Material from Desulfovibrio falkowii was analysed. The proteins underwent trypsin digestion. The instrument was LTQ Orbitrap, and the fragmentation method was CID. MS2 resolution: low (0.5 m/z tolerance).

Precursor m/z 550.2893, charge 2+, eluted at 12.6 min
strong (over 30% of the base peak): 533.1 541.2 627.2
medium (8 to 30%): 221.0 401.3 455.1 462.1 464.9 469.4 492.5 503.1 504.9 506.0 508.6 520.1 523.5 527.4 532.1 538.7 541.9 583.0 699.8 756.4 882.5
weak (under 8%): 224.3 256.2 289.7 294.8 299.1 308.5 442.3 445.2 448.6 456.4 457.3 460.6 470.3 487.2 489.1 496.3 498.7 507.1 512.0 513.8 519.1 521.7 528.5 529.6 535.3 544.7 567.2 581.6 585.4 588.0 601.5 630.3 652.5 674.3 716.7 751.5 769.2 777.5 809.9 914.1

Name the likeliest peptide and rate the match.
ANSAEPQAIAK (very strong, 98%)

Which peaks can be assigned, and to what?
y6 = 627.2; y7 = 756.4; b8 = 769.2; b9 = 882.5; b3-NH3 = 256.2; b5-H2O = 455.1; b8-H2O = 751.5; precursor-H2O++ = 541.2

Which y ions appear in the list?
y6 and y7.

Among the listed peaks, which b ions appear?
b8 and b9.